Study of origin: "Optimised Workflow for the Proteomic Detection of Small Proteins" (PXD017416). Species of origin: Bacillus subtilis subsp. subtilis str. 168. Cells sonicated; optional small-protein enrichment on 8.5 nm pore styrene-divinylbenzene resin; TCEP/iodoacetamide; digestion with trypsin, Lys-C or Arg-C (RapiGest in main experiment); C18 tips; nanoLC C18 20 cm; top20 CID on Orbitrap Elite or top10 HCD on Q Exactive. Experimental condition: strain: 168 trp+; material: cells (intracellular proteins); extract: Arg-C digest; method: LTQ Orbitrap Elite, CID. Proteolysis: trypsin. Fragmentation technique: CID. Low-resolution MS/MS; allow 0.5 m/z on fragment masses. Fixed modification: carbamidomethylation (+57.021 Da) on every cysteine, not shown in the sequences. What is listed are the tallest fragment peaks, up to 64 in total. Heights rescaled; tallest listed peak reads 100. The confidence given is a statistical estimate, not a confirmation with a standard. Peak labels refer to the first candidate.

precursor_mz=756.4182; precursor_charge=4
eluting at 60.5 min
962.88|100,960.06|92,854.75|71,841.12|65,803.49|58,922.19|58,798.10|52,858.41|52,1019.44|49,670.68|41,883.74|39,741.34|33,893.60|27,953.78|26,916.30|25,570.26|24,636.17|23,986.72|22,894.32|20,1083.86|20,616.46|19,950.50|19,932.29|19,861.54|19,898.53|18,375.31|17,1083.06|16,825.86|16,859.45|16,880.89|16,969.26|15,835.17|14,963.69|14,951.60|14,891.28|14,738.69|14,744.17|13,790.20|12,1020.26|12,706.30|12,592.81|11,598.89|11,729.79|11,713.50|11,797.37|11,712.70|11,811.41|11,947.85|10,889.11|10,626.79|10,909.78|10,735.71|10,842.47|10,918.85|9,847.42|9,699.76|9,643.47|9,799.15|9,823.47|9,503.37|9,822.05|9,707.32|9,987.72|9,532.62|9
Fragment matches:
* 375.31 = y3+
* 503.37 = y4+
* 616.46 = y5+
* 741.34 = b15++
* 798.10 = b16++
* 803.49 = b23+++
* 841.12 = b24+++
* 854.75 = b17++
* 858.41 = y7+
* 859.45 = y7+ 13C
* 883.74 = b25+++
* 962.88 = b19++
* 986.72 = y8+
* 987.72 = y8+ 13C
* 1019.44 = b20++
Proposed peptide: LAGGKLVLSKEGAEQIISEIQNQLQN[Deamidated]LK - uncertain; alternatively LAGGKLVLSKEGAEQIISEIQNQLQ[Deamidated]NLK - outside chance
Taxon: Bacillus subtilis